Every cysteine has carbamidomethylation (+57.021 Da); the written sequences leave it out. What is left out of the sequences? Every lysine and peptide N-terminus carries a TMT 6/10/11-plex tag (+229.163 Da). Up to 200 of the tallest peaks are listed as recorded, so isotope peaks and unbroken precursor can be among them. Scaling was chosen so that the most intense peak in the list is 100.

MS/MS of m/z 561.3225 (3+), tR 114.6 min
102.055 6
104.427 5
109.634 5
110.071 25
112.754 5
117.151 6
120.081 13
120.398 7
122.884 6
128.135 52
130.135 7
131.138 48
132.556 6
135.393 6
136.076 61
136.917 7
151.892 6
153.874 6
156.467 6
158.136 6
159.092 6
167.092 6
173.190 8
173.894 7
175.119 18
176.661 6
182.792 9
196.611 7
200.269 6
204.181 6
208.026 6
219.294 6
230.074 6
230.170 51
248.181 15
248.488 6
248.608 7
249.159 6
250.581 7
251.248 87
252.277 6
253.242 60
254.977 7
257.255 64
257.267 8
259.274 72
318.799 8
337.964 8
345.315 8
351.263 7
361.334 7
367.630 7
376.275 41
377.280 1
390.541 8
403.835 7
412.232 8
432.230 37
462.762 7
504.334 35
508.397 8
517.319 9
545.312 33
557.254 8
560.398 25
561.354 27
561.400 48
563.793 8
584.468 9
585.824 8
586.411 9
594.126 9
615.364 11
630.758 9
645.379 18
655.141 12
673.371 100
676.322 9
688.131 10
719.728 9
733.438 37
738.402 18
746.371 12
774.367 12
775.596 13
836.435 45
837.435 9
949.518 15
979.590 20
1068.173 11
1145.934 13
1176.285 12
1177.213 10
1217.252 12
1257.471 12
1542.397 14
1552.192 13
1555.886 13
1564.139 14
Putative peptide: SDLQYITQQK (0.99)
Mods: only the fixed ones
Elemental formula: C69[13C]8H126N16[15N]2O23
Theoretical neutral mass: 1680.9452 Da
Error: +0.3 ppm
Intensity explained: 37%
Backbone bonds with an ion: 7 of 9
Organism: Mytilus galloprovincialis
Precursor neutral mass: 1680.946 Da
Matched peaks:
128.135 tag reporter
130.135 tag reporter
131.138 tag reporter
136.076 immonium Y
230.170 whole tag
376.275 y1
377.280 y1 iso1
432.230 b2
504.334 y2
517.319 a3
545.312 b3
615.364 y3-17
645.379 a4
673.371 b4
733.438 y4
836.435 b5
837.435 b5 iso1
949.518 b6

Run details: Sample species: Mytilus galloprovincialis. Experimental condition: run type: fraction series; material: gills; mixed conditions: control, solvent control (acetone) and TDCPP 10 µg/L at 7 and 28 days; extract: high pH reversed-phase peptide fraction; fraction: fraction 5. The protein sample was treated with trypsin for digestion. The instrument used was LTQ Orbitrap Elite.